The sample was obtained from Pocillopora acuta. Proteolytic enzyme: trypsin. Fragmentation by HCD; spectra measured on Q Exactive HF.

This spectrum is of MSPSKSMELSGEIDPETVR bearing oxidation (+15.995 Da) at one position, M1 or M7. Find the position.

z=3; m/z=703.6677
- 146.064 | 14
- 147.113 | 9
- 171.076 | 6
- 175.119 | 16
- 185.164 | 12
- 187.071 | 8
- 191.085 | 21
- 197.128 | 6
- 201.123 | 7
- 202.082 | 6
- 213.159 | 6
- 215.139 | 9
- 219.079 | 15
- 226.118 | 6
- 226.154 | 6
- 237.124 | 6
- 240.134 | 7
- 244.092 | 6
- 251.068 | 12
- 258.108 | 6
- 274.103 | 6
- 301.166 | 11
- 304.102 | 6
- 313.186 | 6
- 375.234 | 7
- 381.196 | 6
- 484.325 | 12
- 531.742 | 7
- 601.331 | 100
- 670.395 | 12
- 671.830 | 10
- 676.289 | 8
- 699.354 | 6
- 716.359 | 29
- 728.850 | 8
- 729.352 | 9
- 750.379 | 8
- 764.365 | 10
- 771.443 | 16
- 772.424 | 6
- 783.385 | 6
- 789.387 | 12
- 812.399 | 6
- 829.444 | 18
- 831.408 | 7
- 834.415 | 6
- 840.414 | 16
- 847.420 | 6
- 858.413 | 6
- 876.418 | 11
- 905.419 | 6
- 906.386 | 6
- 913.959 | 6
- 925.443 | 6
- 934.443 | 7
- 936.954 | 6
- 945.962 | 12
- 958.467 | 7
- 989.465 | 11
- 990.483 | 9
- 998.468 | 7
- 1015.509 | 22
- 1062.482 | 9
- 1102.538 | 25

The location is M7: MSPSKSM(+15.99)ELSGEIDPETVR. Ion(s) b2 at 219.079, y17++ at 945.962 and y18++ at 989.465: match for M7, no match for M1.

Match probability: 0.99
Matched peaks:
| m/z | ion |
|---|---|
| 175.119 | y1 |
| 375.234 | y3 |
| 601.331 | y5 |
| 301.166 | y5++ |
| 716.359 | y6 |
| 829.444 | y7 |
| 1015.509 | y9 |
| 1102.538 | y10 |
| 945.962 | y17++ |
| 989.465 | y18++ |
| 219.079 | b2 |
| 998.468 | y9-NH3 |
| 913.959 | y17-CH4SO++ |
| 936.954 | y17-H2O++ |
| 191.085 | a2 |
| 187.071 | int. GE |
| 201.123 | int. LS |
| 274.103 | int. SGE |
| 313.186 | int. PSK |